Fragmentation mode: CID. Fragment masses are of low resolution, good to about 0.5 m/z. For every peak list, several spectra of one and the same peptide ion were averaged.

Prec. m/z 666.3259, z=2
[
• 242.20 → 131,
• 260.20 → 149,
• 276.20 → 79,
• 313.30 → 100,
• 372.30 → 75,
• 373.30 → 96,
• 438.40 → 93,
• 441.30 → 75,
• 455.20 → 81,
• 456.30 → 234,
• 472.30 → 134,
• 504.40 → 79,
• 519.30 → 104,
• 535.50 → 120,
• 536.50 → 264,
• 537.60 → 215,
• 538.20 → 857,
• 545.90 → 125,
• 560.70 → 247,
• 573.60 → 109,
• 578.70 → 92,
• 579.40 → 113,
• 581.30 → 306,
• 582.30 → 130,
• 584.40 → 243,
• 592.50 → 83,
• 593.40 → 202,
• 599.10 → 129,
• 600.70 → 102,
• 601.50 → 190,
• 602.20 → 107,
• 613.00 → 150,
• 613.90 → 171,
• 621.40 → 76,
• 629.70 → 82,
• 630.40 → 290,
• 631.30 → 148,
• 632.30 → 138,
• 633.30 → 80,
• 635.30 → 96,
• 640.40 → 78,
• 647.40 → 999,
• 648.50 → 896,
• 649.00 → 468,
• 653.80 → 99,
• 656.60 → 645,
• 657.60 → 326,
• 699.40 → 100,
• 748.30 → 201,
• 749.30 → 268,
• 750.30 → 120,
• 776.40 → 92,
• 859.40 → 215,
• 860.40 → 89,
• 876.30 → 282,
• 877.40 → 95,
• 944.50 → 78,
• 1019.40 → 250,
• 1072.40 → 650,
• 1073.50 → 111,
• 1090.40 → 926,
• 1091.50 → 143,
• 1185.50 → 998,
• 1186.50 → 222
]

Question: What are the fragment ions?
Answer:
* 260.20 = y2
* 455.20 = b4-H2O
* 456.30 = y4
* 545.90 = y9²⁺
* 584.40 = y5
* 593.40 = b10²⁺
* 699.40 = y6
* 748.30 = b6
* 859.40 = y7
* 860.40 = y7+i
* 876.30 = b7
* 877.40 = b7+i
* 1019.40 = y8
* 1072.40 = b9
* 1073.50 = b9+i
* 1090.40 = y9
* 1091.50 = y9+i
* 1185.50 = b10
* 1186.50 = b10+i

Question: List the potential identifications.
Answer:
  LQAC[Carbamidomethyl]C[Carbamidomethyl]DKPVLQ - 0.99